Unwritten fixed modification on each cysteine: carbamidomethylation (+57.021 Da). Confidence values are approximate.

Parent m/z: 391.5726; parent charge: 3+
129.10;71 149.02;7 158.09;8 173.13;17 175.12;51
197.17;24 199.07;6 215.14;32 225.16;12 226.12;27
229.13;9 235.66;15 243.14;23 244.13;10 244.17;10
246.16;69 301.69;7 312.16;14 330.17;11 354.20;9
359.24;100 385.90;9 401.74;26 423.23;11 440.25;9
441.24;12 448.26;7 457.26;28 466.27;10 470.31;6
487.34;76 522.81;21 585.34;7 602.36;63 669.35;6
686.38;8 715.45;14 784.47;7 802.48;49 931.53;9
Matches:
1. KLESIDKIAR (confidence 0.99)
Monoisotopic mass: 1171.6925 Da; Organism: Homo sapiens; Neutral mass: 1171.696 Da; Order not fixed by the main ion series: none
Peaks accounted for:
y3: 359.24
y4: 487.34
y2: 246.16
y5: 602.36
y1: 175.12
y7: 802.48
int LE-CO: 215.14
y8-H2O^2: 457.26
y7^2: 401.74
int LE: 243.14
y9^2: 522.81
y4-NH3^2: 235.66
int LES-H2O: 312.16
y6: 715.45
b4-NH3: 441.24
b2-NH3: 225.16
int LES: 330.17
y4^2: 244.17
int DK: 244.13
y8^2: 466.27
b3-NH3: 354.20
b4-H2O: 440.25
y8: 931.53
prec-NH3^3: 385.90
y2-NH3: 229.13
y1-NH3: 158.09
b6: 686.38
y5^2: 301.69
y7-H2O: 784.47
y5-NH3: 585.34
b6-NH3: 669.35
y4-NH3: 470.31

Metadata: Sample origin: Homo sapiens. Protease used: trypsin. Note that fragmentation was by HCD.